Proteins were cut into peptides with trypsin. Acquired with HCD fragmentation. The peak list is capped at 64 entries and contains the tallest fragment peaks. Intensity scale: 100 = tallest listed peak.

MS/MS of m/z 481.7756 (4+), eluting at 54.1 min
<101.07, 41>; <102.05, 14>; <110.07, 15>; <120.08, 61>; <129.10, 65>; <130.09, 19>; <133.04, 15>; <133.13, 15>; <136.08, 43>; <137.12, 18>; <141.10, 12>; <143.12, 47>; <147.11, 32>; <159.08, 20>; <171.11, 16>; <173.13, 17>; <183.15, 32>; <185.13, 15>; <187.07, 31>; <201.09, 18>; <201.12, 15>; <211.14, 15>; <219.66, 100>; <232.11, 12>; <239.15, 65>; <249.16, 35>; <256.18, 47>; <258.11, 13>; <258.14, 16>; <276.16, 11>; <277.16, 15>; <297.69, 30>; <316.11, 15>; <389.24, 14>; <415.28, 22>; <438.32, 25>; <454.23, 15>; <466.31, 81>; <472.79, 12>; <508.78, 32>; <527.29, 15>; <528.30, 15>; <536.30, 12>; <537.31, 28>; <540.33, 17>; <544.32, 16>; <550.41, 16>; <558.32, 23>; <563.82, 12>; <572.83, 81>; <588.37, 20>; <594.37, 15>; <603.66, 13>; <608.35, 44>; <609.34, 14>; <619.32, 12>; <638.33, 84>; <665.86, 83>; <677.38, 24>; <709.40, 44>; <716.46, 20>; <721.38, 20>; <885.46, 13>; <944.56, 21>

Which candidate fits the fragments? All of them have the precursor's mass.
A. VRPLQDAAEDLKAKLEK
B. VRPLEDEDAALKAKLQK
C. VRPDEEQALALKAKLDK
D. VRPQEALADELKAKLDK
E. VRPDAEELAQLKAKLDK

Candidate A, VRPLQDAAEDLKAKLEK.

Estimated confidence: confident, 99%
Peak labels: 665.86 (y12++) | 572.83 (y10++) | 466.31 (b4+) | 129.10 (y1-H2O+) | 239.15 (b2-NH3+) | 120.08 (b2-NH3++) | 256.18 (b2+) | 608.35 (y11++) | 709.40 (b6+) | 101.07 (imm(Q)) | 147.11 (y1+) | 183.15 (internal PL-CO) | 187.07 (internal DA) | 297.69 (b5++) | 537.31 (y9++) | 438.32 (a4+) | 415.28 (y7++) | 944.56 (y8+) | 588.37 (y5+) | 716.46 (y6+) | 159.08 (internal DA-CO) | 721.38 (y13-NH3++) | 130.09 (y1-NH3+) | 201.09 (internal AE) | 258.14 (y2-H2O+) | 454.23 (internal PLQD) | 316.11 (internal AED) | 211.14 (internal PL) | 528.30 (y9-H2O++) | 594.37 (b5+) | 389.24 (y3+) | 102.05 (imm(E)) | 258.11 (internal DAA) | 563.82 (y10-H2O++) | 472.79 (y8++) | 276.16 (y2+)